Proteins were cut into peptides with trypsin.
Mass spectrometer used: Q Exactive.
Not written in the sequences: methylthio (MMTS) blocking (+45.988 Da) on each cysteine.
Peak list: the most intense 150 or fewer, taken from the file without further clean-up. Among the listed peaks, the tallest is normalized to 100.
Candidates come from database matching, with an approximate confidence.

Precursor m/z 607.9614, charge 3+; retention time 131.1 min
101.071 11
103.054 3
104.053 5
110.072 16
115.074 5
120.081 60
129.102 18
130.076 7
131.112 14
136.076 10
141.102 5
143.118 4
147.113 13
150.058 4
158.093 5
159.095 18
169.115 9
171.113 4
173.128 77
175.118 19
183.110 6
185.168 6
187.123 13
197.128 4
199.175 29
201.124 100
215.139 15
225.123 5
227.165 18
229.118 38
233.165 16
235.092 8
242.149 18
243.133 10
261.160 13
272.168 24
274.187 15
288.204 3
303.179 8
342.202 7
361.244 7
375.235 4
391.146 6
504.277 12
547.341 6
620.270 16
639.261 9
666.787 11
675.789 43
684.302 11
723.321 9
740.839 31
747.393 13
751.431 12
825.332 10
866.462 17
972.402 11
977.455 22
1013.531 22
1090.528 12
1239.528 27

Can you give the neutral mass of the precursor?
By the relation M = (m/z − 1.00728) × 3, M is 1820.862 Da.

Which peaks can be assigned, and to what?
175.118 [y1] | 288.204 [y2] | 375.235 [y3] | 504.277 [y4] | 747.393 [y6] | 977.455 [y8] | 1090.528 [y9] | 1239.528 [y10] | 620.270 [y10++] | 684.302 [y11++] | 740.839 [y12++] | 229.118 [b2] | 342.202 [b3] | 158.093 [y1-NH3] | 675.789 [y11-NH3++] | 201.124 [a2] | 391.146 [int(LQC)] | 101.071 [Q immonium]

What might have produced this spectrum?
* DLILQCLDDKDESIR (0.99)